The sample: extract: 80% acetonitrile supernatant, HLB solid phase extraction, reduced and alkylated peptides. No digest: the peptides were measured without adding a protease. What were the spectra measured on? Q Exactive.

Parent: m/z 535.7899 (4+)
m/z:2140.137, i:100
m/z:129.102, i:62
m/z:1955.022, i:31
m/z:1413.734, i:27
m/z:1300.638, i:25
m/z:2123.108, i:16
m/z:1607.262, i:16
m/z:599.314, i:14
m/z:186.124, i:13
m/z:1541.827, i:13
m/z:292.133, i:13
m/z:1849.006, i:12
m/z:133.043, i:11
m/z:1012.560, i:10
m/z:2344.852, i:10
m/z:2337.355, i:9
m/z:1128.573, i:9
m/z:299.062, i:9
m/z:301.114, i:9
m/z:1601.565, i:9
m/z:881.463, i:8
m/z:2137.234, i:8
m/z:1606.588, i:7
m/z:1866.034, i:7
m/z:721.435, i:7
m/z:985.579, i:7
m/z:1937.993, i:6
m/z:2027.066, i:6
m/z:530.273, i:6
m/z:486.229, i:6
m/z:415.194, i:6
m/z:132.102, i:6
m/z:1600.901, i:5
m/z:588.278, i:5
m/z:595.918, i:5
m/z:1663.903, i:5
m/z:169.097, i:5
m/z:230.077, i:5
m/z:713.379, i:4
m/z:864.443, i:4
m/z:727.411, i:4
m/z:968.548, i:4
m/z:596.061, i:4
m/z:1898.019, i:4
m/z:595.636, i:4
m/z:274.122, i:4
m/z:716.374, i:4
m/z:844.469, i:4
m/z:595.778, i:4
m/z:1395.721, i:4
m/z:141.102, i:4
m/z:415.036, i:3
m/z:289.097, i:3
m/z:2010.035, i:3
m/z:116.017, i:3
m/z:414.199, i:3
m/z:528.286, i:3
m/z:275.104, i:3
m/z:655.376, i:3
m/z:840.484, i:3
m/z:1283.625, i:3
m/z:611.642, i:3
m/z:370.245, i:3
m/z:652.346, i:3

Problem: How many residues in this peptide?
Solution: Residues: 20.

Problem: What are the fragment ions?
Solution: 132.10 (y1 +L), 292.13 (y2 +C(+57.02)), 588.28 (y5 +PAQ), 716.37 (y6 +K), 844.47 (y7 +K), 1012.56 (y9 +PA), 1300.64 (y12 +GAC(+57.02)), 1413.73 (y13 +I), 1541.83 (y14 +K), 1955.02 (y18), 652.35 (y18+++), 186.12 (b2 +GK), 415.19 (b4 +ND), 486.23 (b5 +A), 599.31 (b6 +I), 727.41 (b7 +K), 840.48 (b8 +I), 968.55 (b10 +GA), 1128.57 (b11 +C(+57.02)), 1849.01 (b18), 274.12 (y2-H2O), 1283.63 (y12-NH3), 1937.99 (y18-NH3), 169.10 (b2-NH3), 2140.14 (precursor), 289.10 (internal-GAC(+57.02)), 301.11 (internal-NDA), 370.25 (internal-KIGA), 414.20 (internal-NDAI), 133.04 (immonium C(cam))

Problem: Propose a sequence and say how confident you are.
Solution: {"GKNDAIKIGAC(+57.02)PAKKPAQC(+57.02)L": "99%"}

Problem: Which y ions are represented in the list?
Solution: y1, y2, y5, y6, y7, y9, y12, y13, y14 and y18.

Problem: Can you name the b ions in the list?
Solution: b2, b4, b5, b6, b7, b8, b10, b11 and b18.